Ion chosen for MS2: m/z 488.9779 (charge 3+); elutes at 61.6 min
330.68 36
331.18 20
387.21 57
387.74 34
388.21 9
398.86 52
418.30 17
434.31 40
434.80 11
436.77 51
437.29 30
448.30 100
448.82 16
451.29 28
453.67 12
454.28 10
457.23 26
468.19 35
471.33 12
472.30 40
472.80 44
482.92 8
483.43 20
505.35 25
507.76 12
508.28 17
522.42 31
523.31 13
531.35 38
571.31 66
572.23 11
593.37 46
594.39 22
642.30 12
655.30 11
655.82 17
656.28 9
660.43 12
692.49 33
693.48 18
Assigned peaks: y1 at 451.29; y2 at 522.42; y3 at 593.37; y4 at 692.49; b3 at 660.43; b3++ at 330.68; b4++ at 387.21; b5++ at 436.77; b3-H2O at 642.30; b6++ or y6++ at 472.30; b2-H2O or y2-NH3 at 505.35; b7++ or y7++ at 507.76; y3 13C at 594.39; y4 13C at 693.48
Possible sequences:
- [+304.2071]-FAHIVAAK[+304.2071] [firm, 99%]
Theoretical neutral mass: 1463.9110 Da
Precursor mass error: +0.6 ppm
Matched intensity: 39%
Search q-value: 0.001
Measured neutral mass: 1463.912 Da
Cleavage: one end was not made by the enzyme
Order not fixed by the main ion series: F1-H3

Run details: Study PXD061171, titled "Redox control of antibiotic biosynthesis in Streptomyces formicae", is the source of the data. The sample was prepared from Streptomyces formicae. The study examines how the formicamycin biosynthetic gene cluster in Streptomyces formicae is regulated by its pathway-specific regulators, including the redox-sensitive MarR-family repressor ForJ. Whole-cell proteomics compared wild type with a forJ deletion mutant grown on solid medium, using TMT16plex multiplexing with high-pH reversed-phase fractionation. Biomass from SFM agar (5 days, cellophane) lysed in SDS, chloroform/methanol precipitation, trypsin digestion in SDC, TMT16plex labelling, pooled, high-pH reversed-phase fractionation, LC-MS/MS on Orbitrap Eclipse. Sample details: material: whole-cell biomass; medium: SFM agar; time: 5 days growth. Digest: trypsin. Instrument: Orbitrap Eclipse; fragmentation: CID. Fragments were measured at unit resolution, so match them within 0.5 m/z.